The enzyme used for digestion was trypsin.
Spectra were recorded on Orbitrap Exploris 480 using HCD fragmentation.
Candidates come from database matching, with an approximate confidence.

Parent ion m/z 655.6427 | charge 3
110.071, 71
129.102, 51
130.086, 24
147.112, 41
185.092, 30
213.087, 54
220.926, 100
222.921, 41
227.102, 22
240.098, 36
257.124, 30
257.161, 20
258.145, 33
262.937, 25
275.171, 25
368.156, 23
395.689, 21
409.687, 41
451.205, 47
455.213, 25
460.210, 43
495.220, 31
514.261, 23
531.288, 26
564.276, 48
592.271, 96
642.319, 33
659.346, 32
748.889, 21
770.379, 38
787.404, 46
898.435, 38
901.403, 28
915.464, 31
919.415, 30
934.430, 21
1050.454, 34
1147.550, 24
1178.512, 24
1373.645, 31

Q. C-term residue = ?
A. Residue: lysine (K).

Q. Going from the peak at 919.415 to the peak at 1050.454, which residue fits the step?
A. A gap of 131.039 fits methionine (M), residue mass 131.040.

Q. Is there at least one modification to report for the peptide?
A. Nope.

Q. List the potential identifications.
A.
1. PDIEHPETMQQQQQQK (confidence 99%)

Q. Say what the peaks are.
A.
- 110.071: immonium H
- 129.102: y1-18
- 130.086: y1-17
- 147.112: y1
- 185.092: a2
- 213.087: b2
- 227.102: int PE
- 257.124: int QQ
- 257.161: y2-18
- 258.145: y2-17
- 275.171: y2
- 409.687: b7^2+
- 451.205: b8-18^2+
- 455.213: b4
- 460.210: b8^2+
- 495.220: int DIEH
- 514.261: y4-17
- 531.288: y4
- 564.276: a5
- 592.271: b5
- 642.319: y5-17
- 659.346: y5
- 770.379: y6-17
- 787.404: y6
- 898.435: y7-17
- 901.403: b8-18
- 915.464: y7
- 919.415: b8
- 934.430: y15^2+
- 1050.454: b9
- 1147.550: y9
- 1178.512: b10
- 1373.645: y11

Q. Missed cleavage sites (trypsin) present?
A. The peptide contains none.

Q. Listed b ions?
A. b2, b4, b5, b7, b8, b9 and b10.

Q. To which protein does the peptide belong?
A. Glycinin G5 (GY5, P04347, Glycine max), residues 193 to 208; number of other genes with the same peptide: 1.

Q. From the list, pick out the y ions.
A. y1, y2, y4, y5, y6, y7, y9, y11 and y15.